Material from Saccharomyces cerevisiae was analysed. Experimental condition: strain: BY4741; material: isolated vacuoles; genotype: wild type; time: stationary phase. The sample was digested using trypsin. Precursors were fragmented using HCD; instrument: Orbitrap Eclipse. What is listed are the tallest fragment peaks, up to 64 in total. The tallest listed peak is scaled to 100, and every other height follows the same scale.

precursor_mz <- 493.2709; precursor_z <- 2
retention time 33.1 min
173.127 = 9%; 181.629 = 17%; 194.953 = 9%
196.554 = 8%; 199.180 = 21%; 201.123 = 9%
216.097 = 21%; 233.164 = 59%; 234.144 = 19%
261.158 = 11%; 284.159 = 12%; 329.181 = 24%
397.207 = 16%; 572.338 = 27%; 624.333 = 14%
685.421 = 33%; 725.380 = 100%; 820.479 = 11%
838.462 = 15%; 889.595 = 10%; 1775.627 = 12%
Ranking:
1. FLTNLYSK, probability 99%
Modified residues: none | Molecular formula: C47H72N10O13 | Share of listed intensity explained: 61% | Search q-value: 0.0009 | Organism: Saccharomyces cerevisiae | Peptide ends: one end was not made by the enzyme
Fragment ions: y6 at 725.380 | a2 at 233.164 | int. LTN at 329.181 | int. TN at 216.097 | y2 at 234.144 | y3 at 397.207 | y7 at 838.462 | y5 at 624.333 | b2 at 261.158